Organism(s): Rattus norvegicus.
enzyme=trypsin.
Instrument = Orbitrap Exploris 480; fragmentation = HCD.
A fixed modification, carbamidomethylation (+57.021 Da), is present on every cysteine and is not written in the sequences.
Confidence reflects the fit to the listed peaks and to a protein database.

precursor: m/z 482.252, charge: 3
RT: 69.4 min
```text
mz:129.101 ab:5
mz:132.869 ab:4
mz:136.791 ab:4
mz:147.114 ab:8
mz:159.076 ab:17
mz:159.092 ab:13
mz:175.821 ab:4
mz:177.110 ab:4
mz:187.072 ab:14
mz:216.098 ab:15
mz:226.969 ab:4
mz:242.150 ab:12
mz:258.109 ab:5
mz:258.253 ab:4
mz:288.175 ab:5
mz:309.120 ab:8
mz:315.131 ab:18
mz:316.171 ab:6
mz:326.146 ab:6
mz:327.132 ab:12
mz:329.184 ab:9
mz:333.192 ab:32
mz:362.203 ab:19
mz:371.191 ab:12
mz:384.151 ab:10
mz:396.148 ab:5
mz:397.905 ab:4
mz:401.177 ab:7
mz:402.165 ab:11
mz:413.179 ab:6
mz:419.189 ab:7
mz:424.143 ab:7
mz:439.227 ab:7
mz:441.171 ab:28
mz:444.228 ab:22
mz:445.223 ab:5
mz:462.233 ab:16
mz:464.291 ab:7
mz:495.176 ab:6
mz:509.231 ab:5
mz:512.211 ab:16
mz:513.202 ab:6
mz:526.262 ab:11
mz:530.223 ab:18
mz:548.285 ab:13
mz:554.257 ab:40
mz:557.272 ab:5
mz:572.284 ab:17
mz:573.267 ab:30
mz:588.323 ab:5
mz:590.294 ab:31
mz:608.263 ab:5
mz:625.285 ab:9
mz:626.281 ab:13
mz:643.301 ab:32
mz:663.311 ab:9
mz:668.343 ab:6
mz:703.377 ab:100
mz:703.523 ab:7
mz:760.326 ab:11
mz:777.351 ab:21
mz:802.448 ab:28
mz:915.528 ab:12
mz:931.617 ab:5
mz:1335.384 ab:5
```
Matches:
1. DAQSQLVLQEWK [99%]
Mods: none
Molecular formula: C64H101N17O21
Calculated mass: 1443.7358 Da
Cleavages seen: 10 of 11
Order not fixed by the main ion series: D1-A2
What each peak is: 129.101 [y(1)-H2O]; 147.114 [y(1)]; 159.076 [a(2)]; 159.092 [W immonium]; 187.072 [b(2)]; 216.098 [QS internal]; 242.150 [QL internal]; 258.109 [QE internal]; 315.131 [b(3)]; 316.171 [y(2)-NH3]; 329.184 [SQL internal]; 333.192 [y(2)]; 371.191 [LQE internal]; 384.151 [b(4)-H2O]; 402.165 [b(4)]; 444.228 [y(3)-H2O]; 462.233 [y(3)]; 512.211 [b(5)-H2O]; 513.202 [b(5)-NH3]; 530.223 [b(5)]; 557.272 [LQEW internal]; 572.284 [y(4)-H2O]; 573.267 [y(4)-NH3]; 590.294 [y(4)]; 625.285 [b(6)-H2O]; 626.281 [b(6)-NH3]; 643.301 [b(6)]; 703.377 [y(5)]; 802.448 [y(6)]; 915.528 [y(7)]
Probably co-isolated: DPNNLLNDWSQK/3 at m/z 481.90, with 327.132 [b(3)]; 362.203 [y(3)]; 441.171 [b(4)]; 548.285 [y(4)]; 554.257 [b(5)]; 663.311 [y(5)]; 777.351 [y(6)]